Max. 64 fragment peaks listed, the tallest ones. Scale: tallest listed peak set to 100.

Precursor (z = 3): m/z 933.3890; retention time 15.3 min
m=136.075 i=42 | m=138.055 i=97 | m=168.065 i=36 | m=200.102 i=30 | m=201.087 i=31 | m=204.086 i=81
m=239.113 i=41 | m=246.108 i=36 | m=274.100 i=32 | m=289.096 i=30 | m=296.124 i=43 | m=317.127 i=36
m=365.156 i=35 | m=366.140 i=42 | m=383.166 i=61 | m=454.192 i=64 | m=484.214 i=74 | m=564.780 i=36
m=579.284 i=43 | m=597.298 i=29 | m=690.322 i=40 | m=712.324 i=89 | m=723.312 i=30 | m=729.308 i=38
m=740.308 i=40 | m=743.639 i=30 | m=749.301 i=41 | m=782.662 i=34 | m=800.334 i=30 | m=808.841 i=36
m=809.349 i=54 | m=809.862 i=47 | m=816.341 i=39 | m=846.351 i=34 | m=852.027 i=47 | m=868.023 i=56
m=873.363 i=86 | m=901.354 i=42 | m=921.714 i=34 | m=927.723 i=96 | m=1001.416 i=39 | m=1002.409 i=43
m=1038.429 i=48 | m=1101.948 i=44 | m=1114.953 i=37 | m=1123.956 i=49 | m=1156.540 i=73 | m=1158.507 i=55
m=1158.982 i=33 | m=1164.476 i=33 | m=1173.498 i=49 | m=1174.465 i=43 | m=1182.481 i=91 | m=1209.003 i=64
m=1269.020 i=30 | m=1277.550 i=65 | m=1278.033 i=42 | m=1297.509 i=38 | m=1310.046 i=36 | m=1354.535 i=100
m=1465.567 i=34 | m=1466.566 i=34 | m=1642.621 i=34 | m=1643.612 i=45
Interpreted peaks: {"296.124": "y2", "454.192": "y4", "690.322": "y6", "1038.429": "y9", "1182.481": "y11", "1297.509": "y12", "1354.535": "y13", "1642.621": "y15", "246.108": "b2", "383.166": "b3", "484.214": "b4", "597.298": "b5", "712.324": "b6", "1156.540": "b10", "808.841": "b14^2", "1164.476": "y11-H2O", "1465.567": "y14-NH3", "365.156": "b3-H2O", "579.284": "b5-H2O", "800.334": "b14-NH3^2", "317.127": "int(C[Carbamidomethyl]GV)", "136.075": "immonium Y", "809.349": "b14^2+i", "1466.566": "y14-NH3+i", "1643.612": "y15+i"}
Putative peptide: [Carbamidomethyl]-STHTLDKC[Carbamidomethyl]GVC[Carbamidomethyl]QGDGSSC[Carbamidomethyl]THVTGNY
Chance of being right: 0.60
Other candidates: STH[Carbamidomethyl]TLDKC[Carbamidomethyl]GVC[Carbamidomethyl]QGDGSSC[Carbamidomethyl]THVTGNY (confidence 0.10)

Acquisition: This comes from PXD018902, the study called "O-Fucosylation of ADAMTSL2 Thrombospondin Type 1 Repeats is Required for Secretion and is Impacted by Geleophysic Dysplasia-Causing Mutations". Sample source (organism): Mus musculus. Conditions of this sample: strain: HEK293T (expression host); material: purified recombinant ADAMTSL2-Myc-6xHis protein. Protein cleavage by chymotrypsin. The mass spectrometer used was Q Exactive, with HCD as the fragmentation method.